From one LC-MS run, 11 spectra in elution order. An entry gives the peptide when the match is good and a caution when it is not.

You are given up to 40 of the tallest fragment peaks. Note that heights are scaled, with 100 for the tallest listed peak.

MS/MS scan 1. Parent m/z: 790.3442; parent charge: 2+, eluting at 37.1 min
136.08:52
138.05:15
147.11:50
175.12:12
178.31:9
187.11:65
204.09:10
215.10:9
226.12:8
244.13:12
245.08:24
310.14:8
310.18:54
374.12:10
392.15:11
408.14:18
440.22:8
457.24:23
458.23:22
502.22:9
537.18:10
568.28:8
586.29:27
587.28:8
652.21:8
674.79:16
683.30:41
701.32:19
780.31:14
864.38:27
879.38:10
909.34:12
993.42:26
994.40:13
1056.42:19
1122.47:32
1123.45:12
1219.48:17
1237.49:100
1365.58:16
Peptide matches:
#1 DVKDEEYN[Deamidated]EFYK [0.99]
Mods: deamidation on N8; Elemental formula: C71H98N14O27; Matched intensity: 84%
Annotated peaks:
136.08:52 <immonium Y>
138.05:15 <?>
147.11:50 <y1>
175.12:12 <?>
178.31:9 <?>
187.11:65 <a2>
204.09:10 <?>
215.10:9 <b2>
226.12:8 <?>
244.13:12 <internal KD>
245.08:24 <internal DE>
310.14:8 <?>
310.18:54 <y2>
374.12:10 <?>
392.15:11 <internal N[Deamidated]EF>
408.14:18 <internal EYN[Deamidated]>
440.22:8 <b4-H2O>
457.24:23 <y3>
458.23:22 <b4>
502.22:9 <?>
537.18:10 <internal DEEY>
568.28:8 <y4-H2O>
586.29:27 <y4>
587.28:8 <?>
652.21:8 <?>
674.79:16 <y10-NH3^2>
683.30:41 <y10^2>
701.32:19 <y5>
780.31:14 <?>
864.38:27 <y6>
879.38:10 <b7>
909.34:12 <?>
993.42:26 <y7>
994.40:13 <b8>
1056.42:19 <?>
1122.47:32 <y8>
1123.45:12 <b9>
1219.48:17 <y9-H2O>
1237.49:100 <y9>
1365.58:16 <y10>

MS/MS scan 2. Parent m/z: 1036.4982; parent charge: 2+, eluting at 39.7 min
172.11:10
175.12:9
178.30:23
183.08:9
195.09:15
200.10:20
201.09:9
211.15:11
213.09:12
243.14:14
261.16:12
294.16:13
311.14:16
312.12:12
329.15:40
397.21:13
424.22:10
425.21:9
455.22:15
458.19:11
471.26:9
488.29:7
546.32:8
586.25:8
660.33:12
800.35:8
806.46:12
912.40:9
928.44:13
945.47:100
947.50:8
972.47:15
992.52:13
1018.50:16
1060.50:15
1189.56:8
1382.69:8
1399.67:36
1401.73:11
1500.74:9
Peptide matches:
#1 QAEIETPLEDPSTGDQVNK selected as M+1 [0.99]
Mods: none; Elemental formula: C86H139N23O36; Matched intensity: 69%
Annotated peaks:
172.11:10 <a2>
175.12:9 <?>
178.30:23 <?>
183.08:9 <b2-NH3>
195.09:15 <?>
200.10:20 <b2>
201.09:9 <internal AE>
211.15:11 <internal PL>
213.09:12 <internal DP>
243.14:14 <internal EI>
261.16:12 <y2>
294.16:13 <?>
311.14:16 <b3-H2O>
312.12:12 <b3-NH3>
329.15:40 <b3>
397.21:13 <?>
424.22:10 <b4-H2O>
425.21:9 <b4-NH3>
455.22:15 <internal PLED>
458.19:11 <internal PSTGD>
471.26:9 <y4-NH3>
488.29:7 <y4>
546.32:8 <?>
586.25:8 <internal PSTGDQ>
660.33:12 <y6>
800.35:8 <?>
806.46:12 <?>
912.40:9 <?>
928.44:13 <y9-NH3>
945.47:100 <y9>
947.50:8 <?>
972.47:15 <?>
992.52:13 <?>
1018.50:16 <?>
1060.50:15 <y10>
1189.56:8 <?>
1382.69:8 <?>
1399.67:36 <y13>
1401.73:11 <?>
1500.74:9 <y14>

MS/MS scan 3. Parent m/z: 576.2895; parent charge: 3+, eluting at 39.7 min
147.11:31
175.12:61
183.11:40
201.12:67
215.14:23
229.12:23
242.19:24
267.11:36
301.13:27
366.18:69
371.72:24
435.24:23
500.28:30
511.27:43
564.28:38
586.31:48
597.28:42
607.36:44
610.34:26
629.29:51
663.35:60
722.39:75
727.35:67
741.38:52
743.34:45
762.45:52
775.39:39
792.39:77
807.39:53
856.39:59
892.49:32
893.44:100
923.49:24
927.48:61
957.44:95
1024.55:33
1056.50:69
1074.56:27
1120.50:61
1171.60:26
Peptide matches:
#1 LKVEHYSE[Methyl]YEM[Oxidation]IR [0.70]
#2 other [0.30]
Annotated peaks:
147.11:31 <?>
175.12:61 <y1>
183.11:40 <?>
201.12:67 <?>
215.14:23 <?>
229.12:23 <?>
242.19:24 <b2>
267.11:36 <?>
301.13:27 <?>
366.18:69 <internal VEH>
371.72:24 <?>
435.24:23 <y3>
500.28:30 <y4-CH4SO>
511.27:43 <?>
564.28:38 <y4>
586.31:48 <?>
597.28:42 <y9-CH4SO^2>
607.36:44 <b5>
610.34:26 <?>
629.29:51 <y9^2>
663.35:60 <y5-CH4SO>
722.39:75 <?>
727.35:67 <y5>
741.38:52 <?>
743.34:45 <y11^2>
762.45:52 <?>
775.39:39 <y12-CH4SO^2>
792.39:77 <?>
807.39:53 <y12^2>
856.39:59 <?>
892.49:32 <?>
893.44:100 <y7-CH4SO>
923.49:24 <?>
927.48:61 <?>
957.44:95 <y7>
1024.55:33 <?>
1056.50:69 <y8-CH4SO>
1074.56:27 <?>
1120.50:61 <y8>
1171.60:26 <?>

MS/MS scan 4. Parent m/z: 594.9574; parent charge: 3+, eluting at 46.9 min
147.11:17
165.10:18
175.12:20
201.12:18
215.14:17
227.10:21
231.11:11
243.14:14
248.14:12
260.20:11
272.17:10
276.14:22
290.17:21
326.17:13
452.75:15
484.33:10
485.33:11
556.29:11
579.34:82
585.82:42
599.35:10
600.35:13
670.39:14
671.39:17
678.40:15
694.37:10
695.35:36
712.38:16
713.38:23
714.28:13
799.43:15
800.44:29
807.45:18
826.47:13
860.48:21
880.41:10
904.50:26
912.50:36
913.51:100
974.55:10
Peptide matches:
#1 QMN[Deamidated]LEDFPEVPAHVR [0.65]
#2 Q[Deamidated]MNLEDFPEVPAHVR [0.10]
#3 QMNLEDFPEVPAHVR selected as M+1 [0.10]
#4 other [0.15]
Deamidation and a 13C precursor both add about 1 Da.
Annotated peaks under the best match:
147.11:17 <?>
165.10:18 <?>
175.12:20 <y1>
201.12:18 <?>
215.14:17 <?>
227.10:21 <?>
231.11:11 <?>
243.14:14 <?>
248.14:12 <?>
260.20:11 <?>
272.17:10 <?>
276.14:22 <?>
290.17:21 <y5^2>
326.17:13 <internal PEV>
452.75:15 <y8^2>
484.33:10 <?>
485.33:11 <?>
556.29:11 <?>
579.34:82 <y5>
585.82:42 <?>
599.35:10 <?>
600.35:13 <?>
670.39:14 <?>
671.39:17 <?>
678.40:15 <y6>
694.37:10 <?>
695.35:36 <?>
712.38:16 <?>
713.38:23 <?>
714.28:13 <b6-H2O>
799.43:15 <?>
800.44:29 <?>
807.45:18 <y7>
826.47:13 <?>
860.48:21 <?>
880.41:10 <?>
904.50:26 <y8>
912.50:36 <?>
913.51:100 <?>
974.55:10 <?>

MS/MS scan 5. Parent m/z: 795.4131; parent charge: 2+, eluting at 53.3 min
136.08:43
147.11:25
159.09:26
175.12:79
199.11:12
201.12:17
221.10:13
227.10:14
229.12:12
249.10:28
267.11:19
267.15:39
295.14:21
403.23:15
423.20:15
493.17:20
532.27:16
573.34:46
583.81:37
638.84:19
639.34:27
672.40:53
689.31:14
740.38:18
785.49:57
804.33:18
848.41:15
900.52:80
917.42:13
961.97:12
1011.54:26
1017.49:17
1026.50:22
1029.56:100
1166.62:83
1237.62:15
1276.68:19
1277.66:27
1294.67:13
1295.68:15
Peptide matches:
#1 FFQHEDIVGLLDR selected as M+1 [0.99]
Mods: none; Elemental formula: C73H109N19O21; Matched intensity: 77%
Annotated peaks:
136.08:43 <?>
147.11:25 <?>
159.09:26 <?>
175.12:79 <y1>
199.11:12 <?>
201.12:17 <internal DI-CO>
221.10:13 <?>
227.10:14 <?>
229.12:12 <internal DI>
249.10:28 <internal HE-H2O>
267.11:19 <internal HE>
267.15:39 <a2>
295.14:21 <b2>
403.23:15 <y3>
423.20:15 <b3>
493.17:20 <?>
532.27:16 <?>
573.34:46 <y5>
583.81:37 <y10^2>
638.84:19 <y11-H2O^2>
639.34:27 <y11-NH3^2>
672.40:53 <y6>
689.31:14 <b5>
740.38:18 <?>
785.49:57 <y7>
804.33:18 <b6>
848.41:15 <?>
900.52:80 <y8>
917.42:13 <b7>
961.97:12 <?>
1011.54:26 <y9-H2O>
1017.49:17 <?>
1026.50:22 <?>
1029.56:100 <y9>
1166.62:83 <y10>
1237.62:15 <?>
1276.68:19 <y11-H2O>
1277.66:27 <y11-NH3>
1294.67:13 <y11>
1295.68:15 <y11 M+1>

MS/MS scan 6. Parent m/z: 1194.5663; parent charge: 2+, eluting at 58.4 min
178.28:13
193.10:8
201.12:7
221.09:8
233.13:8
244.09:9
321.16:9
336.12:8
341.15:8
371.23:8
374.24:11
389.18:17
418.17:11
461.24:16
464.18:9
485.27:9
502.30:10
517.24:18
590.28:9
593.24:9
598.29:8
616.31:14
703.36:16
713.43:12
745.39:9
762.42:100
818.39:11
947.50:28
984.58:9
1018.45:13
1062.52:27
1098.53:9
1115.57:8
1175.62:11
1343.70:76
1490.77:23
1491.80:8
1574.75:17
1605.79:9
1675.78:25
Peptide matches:
#1 KLEGTIAHMQ[Deamidated]EEAEDLENEAK selected as M+2 [0.45]
#2 KLEGTIAHMQEEAEDLENEAK selected as M+3 [0.40]
Deamidation and a 13C precursor both add about 1 Da.
Annotated peaks under the best match:
178.28:13 <?>
193.10:8 <?>
201.12:7 <y2-NH3>
221.09:8 <?>
233.13:8 <?>
244.09:9 <?>
321.16:9 <?>
336.12:8 <?>
341.15:8 <?>
371.23:8 <b3>
374.24:11 <?>
389.18:17 <?>
418.17:11 <?>
461.24:16 <y4>
464.18:9 <?>
485.27:9 <?>
502.30:10 <?>
517.24:18 <?>
590.28:9 <y5>
593.24:9 <?>
598.29:8 <?>
616.31:14 <?>
703.36:16 <y6>
713.43:12 <b7>
745.39:9 <?>
762.42:100 <?>
818.39:11 <y7>
947.50:28 <?>
984.58:9 <?>
1018.45:13 <y9>
1062.52:27 <?>
1098.53:9 <?>
1115.57:8 <?>
1175.62:11 <?>
1343.70:76 <?>
1490.77:23 <?>
1491.80:8 <?>
1574.75:17 <?>
1605.79:9 <?>
1675.78:25 <?>

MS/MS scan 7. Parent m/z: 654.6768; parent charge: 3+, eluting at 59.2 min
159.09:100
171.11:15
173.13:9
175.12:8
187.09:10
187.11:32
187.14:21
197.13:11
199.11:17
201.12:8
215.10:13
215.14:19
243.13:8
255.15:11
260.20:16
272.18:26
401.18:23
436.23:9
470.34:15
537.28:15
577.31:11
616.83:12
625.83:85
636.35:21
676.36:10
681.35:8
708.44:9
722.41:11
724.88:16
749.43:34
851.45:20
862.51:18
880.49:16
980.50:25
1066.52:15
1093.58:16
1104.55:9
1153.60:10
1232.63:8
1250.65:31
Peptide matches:
#1 DVWLPTPSWGN[Deamidated]HTPILK [0.95]
Mods: deamidation on N11; Elemental formula: C93H136N22O25; Matched intensity: 60%
Annotated peaks:
159.09:100 <immonium W>
171.11:15 <internal PT-CO>
173.13:9 <?>
175.12:8 <?>
187.09:10 <?>
187.11:32 <a2>
187.14:21 <y3^2>
197.13:11 <?>
199.11:17 <internal PT>
201.12:8 <?>
215.10:13 <b2>
215.14:19 <?>
243.13:8 <?>
255.15:11 <?>
260.20:16 <y2>
272.18:26 <?>
401.18:23 <b3>
436.23:9 <?>
470.34:15 <y4>
537.28:15 <?>
577.31:11 <y10^2>
616.83:12 <y11-H2O^2>
625.83:85 <y11^2>
636.35:21 <?>
676.36:10 <y12^2>
681.35:8 <?>
708.44:9 <y6>
722.41:11 <?>
724.88:16 <y13^2>
749.43:34 <?>
851.45:20 <?>
862.51:18 <?>
880.49:16 <y8>
980.50:25 <?>
1066.52:15 <?>
1093.58:16 <?>
1104.55:9 <?>
1153.60:10 <y10>
1232.63:8 <y11-H2O>
1250.65:31 <y11>

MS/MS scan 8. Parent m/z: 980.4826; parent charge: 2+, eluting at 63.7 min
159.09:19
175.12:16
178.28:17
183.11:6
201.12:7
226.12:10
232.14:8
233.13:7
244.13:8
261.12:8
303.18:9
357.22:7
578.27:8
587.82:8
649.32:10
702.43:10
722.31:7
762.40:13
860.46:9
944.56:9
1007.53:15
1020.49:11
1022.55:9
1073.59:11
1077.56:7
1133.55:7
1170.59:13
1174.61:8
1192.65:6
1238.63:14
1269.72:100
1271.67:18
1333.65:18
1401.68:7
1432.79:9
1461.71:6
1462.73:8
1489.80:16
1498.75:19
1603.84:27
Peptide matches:
#1 LSFNPYSEFILATGSADK [0.90]
Mods: none; Elemental formula: C90H134N20O29; Matched intensity: 19%; Peptide ends: one end was not made by the enzyme
Annotated peaks:
159.09:19 <?>
175.12:16 <?>
178.28:17 <?>
183.11:6 <b2-H2O>
201.12:7 <b2>
226.12:10 <?>
232.14:8 <?>
233.13:7 <?>
244.13:8 <y2-H2O>
261.12:8 <?>
303.18:9 <?>
357.22:7 <?>
578.27:8 <y6>
587.82:8 <?>
649.32:10 <y7>
702.43:10 <?>
722.31:7 <?>
762.40:13 <y8>
860.46:9 <?>
944.56:9 <?>
1007.53:15 <?>
1020.49:11 <?>
1022.55:9 <y10>
1073.59:11 <?>
1077.56:7 <?>
1133.55:7 <?>
1170.59:13 <?>
1174.61:8 <?>
1192.65:6 <?>
1238.63:14 <y12>
1269.72:100 <?>
1271.67:18 <?>
1333.65:18 <?>
1401.68:7 <y13>
1432.79:9 <?>
1461.71:6 <?>
1462.73:8 <?>
1489.80:16 <?>
1498.75:19 <y14>
1603.84:27 <?>

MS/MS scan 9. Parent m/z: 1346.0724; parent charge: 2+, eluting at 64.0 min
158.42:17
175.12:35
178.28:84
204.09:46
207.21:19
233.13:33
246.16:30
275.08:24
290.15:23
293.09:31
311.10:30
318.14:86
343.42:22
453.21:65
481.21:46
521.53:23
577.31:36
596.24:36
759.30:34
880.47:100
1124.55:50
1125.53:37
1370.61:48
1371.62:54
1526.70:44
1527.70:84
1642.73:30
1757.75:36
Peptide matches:
#1 YPGYYDSSDDGVMDEDGFVSIMAR selected as M+2 [0.90]
Mods: none; Elemental formula: C116H165N27O43S2; Matched intensity: 67%
Annotated peaks:
158.42:17 <?>
175.12:35 <y1>
178.28:84 <?>
204.09:46 <?>
207.21:19 <?>
233.13:33 <a2>
246.16:30 <y2>
275.08:24 <?>
290.15:23 <a3>
293.09:31 <?>
311.10:30 <?>
318.14:86 <b3>
343.42:22 <?>
453.21:65 <a4>
481.21:46 <b4>
521.53:23 <?>
577.31:36 <y5>
596.24:36 <internal PGYYD>
759.30:34 <b6>
880.47:100 <y8>
1124.55:50 <y10>
1125.53:37 <?>
1370.61:48 <y12>
1371.62:54 <y12 M+1>
1526.70:44 <y14>
1527.70:84 <y14 M+1>
1642.73:30 <?>
1757.75:36 <?>

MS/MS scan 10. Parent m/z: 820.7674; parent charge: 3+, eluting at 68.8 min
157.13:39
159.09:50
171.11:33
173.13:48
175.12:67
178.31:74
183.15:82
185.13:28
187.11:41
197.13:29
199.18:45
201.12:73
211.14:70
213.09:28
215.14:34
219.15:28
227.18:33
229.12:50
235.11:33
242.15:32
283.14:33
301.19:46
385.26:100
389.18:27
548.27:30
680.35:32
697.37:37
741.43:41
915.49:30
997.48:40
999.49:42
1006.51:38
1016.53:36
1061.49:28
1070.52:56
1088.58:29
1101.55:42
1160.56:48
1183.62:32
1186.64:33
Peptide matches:
#1 AITDFIDGGGNVLVATSSAIGDPIR selected as M+1 [0.90]
Mods: none; Elemental formula: C107H175N29O37; Matched intensity: 30%
Annotated peaks:
157.13:39 <a2>
159.09:50 <?>
171.11:33 <?>
173.13:48 <?>
175.12:67 <y1>
178.31:74 <?>
183.15:82 <?>
185.13:28 <b2>
187.11:41 <?>
197.13:29 <?>
199.18:45 <?>
201.12:73 <?>
211.14:70 <?>
213.09:28 <?>
215.14:34 <?>
219.15:28 <?>
227.18:33 <?>
229.12:50 <?>
235.11:33 <?>
242.15:32 <internal AIG>
283.14:33 <?>
301.19:46 <?>
385.26:100 <y3>
389.18:27 <?>
548.27:30 <b5>
680.35:32 <?>
697.37:37 <?>
741.43:41 <y7>
915.49:30 <y9>
997.48:40 <?>
999.49:42 <?>
1006.51:38 <?>
1016.53:36 <y10>
1061.49:28 <b11>
1070.52:56 <?>
1088.58:29 <?>
1101.55:42 <?>
1160.56:48 <b12>
1183.62:32 <?>
1186.64:33 <y12>

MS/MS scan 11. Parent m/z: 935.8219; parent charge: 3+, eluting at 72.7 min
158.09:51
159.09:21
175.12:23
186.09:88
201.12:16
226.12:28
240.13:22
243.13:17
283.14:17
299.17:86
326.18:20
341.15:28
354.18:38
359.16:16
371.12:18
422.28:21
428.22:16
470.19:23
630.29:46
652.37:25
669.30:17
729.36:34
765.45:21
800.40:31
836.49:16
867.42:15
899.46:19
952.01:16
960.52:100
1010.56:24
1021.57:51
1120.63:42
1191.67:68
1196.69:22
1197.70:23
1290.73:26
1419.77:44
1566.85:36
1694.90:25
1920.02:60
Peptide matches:
#1 NAIEDGSVVPGAGAFEVAVNAALTEFKK selected as M+1 [0.99]
Mods: none; Elemental formula: C125H198N32O41; Matched intensity: 69%
Annotated peaks:
158.09:51 <a2>
159.09:21 <?>
175.12:23 <?>
186.09:88 <b2>
201.12:16 <?>
226.12:28 <internal PGA>
240.13:22 <?>
243.13:17 <internal IE>
283.14:17 <internal PGAG>
299.17:86 <b3>
326.18:20 <?>
341.15:28 <?>
354.18:38 <internal PGAGA>
359.16:16 <?>
371.12:18 <?>
422.28:21 <y3>
428.22:16 <b4>
470.19:23 <?>
630.29:46 <?>
652.37:25 <y5>
669.30:17 <?>
729.36:34 <?>
765.45:21 <y6>
800.40:31 <?>
836.49:16 <y7>
867.42:15 <b9-H2O>
899.46:19 <?>
952.01:16 <y19-NH3^2>
960.52:100 <y19^2>
1010.56:24 <?>
1021.57:51 <y9>
1120.63:42 <y10>
1191.67:68 <y11>
1196.69:22 <?>
1197.70:23 <?>
1290.73:26 <y12>
1419.77:44 <y13>
1566.85:36 <y14>
1694.90:25 <y16>
1920.02:60 <y19>

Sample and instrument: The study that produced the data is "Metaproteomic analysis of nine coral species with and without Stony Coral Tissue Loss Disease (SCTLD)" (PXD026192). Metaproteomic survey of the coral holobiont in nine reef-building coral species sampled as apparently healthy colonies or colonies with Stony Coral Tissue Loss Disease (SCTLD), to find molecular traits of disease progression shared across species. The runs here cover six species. The sample: organism: Pseudodiploria clivosa; material: coral nubbin (tissue with skeleton). Protein digestion was performed with trypsin. Run on Orbitrap Fusion Lumos.